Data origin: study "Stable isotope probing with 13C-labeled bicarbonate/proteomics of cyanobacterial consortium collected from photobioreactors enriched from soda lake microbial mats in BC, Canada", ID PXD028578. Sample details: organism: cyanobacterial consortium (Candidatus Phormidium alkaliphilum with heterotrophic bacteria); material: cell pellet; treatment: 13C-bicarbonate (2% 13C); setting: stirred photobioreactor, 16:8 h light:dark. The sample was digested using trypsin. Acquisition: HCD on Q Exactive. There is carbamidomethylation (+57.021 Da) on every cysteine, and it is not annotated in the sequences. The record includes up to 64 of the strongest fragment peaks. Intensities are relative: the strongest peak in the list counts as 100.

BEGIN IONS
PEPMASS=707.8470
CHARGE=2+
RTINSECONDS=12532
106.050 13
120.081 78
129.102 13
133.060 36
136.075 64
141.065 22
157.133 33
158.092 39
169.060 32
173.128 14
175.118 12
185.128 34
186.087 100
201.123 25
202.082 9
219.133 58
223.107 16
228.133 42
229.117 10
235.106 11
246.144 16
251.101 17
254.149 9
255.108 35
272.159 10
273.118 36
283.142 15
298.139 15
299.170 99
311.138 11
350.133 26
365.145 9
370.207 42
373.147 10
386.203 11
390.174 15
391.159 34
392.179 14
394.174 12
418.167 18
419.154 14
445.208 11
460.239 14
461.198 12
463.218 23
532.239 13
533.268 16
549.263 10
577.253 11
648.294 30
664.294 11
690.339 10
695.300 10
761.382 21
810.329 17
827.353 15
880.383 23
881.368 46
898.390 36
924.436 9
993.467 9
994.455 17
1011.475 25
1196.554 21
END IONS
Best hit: ANSYLDYAINALS - 50%; ANSYIDYAINALS - 50%
Ion assignments for the leading candidate:
y1	106.050
imm(Y)	136.075
int. AI-CO	157.133
a2	158.092
b2-NH3	169.060
int. AI	185.128
b2	186.087
y2-H2O	201.123
int. NS	202.082
y2	219.133
int. SY-CO	223.107
int. IN	228.133
int. LD	229.117
int. YA	235.106
int. SY	251.101
b3-H2O	255.108
y3-H2O	272.159
b3	273.118
int. AIN	299.170
int. DYA	350.133
int. NSY	365.145
int. AINA	370.207
y4-H2O	386.203
int. YLD	392.179
b4-H2O	418.167
b4-NH3	419.154
int. LDYA	463.218
b5-NH3	532.239
b5	549.263
b6	664.294
b7-NH3	810.329
b7	827.353
b8-H2O	880.383
b8-NH3	881.368
b8	898.390
b9-H2O	993.467
b9-NH3	994.455
b9	1011.475
b11	1196.554